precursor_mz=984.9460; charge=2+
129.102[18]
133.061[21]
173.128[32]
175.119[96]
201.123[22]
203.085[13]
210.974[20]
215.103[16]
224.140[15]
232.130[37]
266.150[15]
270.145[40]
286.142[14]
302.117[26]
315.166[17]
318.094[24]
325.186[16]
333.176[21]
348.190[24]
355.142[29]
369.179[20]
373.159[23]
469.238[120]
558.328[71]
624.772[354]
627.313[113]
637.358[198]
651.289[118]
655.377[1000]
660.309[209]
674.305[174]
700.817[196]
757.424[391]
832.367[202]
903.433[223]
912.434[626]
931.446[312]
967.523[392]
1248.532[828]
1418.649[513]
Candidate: SAEKGTGSNVDSDVAMSTVN (confidence 0.90)
Molecular formula: C77H129N23O35S; Calculated mass: 1967.8742 Da; Precursor error: +1.6 ppm; Matched intensity: 39%; From protein: KOW domain-containing protein (PPAR00522_LOCUS8717, A0A7S0UUH6); Position in protein: 126-145; Observed mass: 1967.877 Da
Peak labels:
133.061 → y1
173.128 → int. TV-CO
201.123 → int. TV
203.085 → int. AM
215.103 → y2-NH3
232.130 → y2
286.142 → int. DVA
315.166 → y3-H2O
318.094 → int. DSD
333.176 → y3
624.772 → b13^2
674.305 → b14^2
700.817 → b15-H2O^2
931.446 → b10
1248.532 → b13
1418.649 → b15

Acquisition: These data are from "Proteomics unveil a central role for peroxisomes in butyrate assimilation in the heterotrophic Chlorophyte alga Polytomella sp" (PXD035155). This one is from Polytomella sp. SAG 198.80. Recorded for this sample: strain: SAG 198.80; material: cells; medium: HAP medium with acetate (1 gC/L); time: exponential growth phase. Proteolytic enzyme: trypsin. The measurements were made on Q Exactive HF.